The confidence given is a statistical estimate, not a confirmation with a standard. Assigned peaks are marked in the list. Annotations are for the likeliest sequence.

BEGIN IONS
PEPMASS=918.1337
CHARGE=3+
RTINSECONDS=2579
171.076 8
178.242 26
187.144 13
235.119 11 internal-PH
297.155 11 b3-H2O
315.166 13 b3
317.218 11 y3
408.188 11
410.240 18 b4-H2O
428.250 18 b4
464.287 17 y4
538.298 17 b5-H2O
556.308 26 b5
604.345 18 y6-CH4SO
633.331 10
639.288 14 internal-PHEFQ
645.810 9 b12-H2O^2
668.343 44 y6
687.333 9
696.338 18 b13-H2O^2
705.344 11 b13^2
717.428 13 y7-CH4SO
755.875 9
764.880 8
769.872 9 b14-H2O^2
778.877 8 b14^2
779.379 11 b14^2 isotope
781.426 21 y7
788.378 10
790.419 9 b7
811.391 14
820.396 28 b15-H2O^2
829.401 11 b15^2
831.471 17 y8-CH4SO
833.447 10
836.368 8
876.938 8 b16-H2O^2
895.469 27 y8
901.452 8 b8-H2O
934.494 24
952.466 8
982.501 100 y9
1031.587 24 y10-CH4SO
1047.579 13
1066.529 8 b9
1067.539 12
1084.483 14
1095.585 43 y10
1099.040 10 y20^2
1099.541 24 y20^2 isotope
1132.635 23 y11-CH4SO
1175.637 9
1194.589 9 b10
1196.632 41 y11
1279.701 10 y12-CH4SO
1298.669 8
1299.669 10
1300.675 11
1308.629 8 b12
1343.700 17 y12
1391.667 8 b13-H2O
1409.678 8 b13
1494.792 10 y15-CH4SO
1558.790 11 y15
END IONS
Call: EGKLQPHEFQGGTFTISNLGM[Oxidation]FGIK 99%
Formula: C124H190N32O37S; Calculated mass: 2751.3690 Da; Precursor error: +3.7 ppm; Backbone bonds with an ion: 16 of 24; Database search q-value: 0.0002; Protein: Dihydrolipoyllysine-residue acetyltransferase component of pyruvate dehydrogenase complex, mitochondrial (DLAT, P10515); Position in protein: 550-574

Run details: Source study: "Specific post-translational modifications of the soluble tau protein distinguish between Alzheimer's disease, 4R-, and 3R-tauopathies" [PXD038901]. Sample species: Homo sapiens. Sample details: material: post mortem brain cortex. The protease here was trypsin. Peptides were fragmented with HCD and the spectra were recorded on Orbitrap Fusion Lumos.